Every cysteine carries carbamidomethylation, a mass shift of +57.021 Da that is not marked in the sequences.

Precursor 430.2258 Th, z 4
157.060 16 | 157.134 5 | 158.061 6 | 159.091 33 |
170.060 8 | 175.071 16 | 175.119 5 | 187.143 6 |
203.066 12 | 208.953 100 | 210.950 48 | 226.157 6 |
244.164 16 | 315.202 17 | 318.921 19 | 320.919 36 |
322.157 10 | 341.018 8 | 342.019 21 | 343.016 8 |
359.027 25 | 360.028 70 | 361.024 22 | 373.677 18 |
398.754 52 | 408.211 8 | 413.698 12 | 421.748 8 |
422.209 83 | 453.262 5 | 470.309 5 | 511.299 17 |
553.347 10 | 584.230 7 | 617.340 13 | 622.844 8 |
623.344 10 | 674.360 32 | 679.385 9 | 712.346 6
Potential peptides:
1. SDSALNAHGPEKPVPAK (90%)
Mods: none
Chemical formula: C74H120N22O25
Calculated mass: 1716.8795 Da
Mass error: -3.1 ppm
Matched intensity: 9%
Order not shown by the fragments: S1-D2, S3-A4, N6-V14, P15-K17
What each peak is: 175.071 is a(2); 203.066 is b(2); 315.202 is y(3); 453.262 is y(13)+++; 622.844 is y(12)++; 623.344 is y(12)++ isotope; 679.385 is y(13)++

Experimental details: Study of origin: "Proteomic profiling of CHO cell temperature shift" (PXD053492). Sampled organism(s): Cricetulus griseus. Experimental condition: strain: CHO-K1 (monoclonal antibody producing); material: cells; medium: SFM-II; treatment: temperature shift to 31 °C. Peptides were generated by digestion with trypsin. Instrument and fragmentation method: Orbitrap Eclipse, HCD.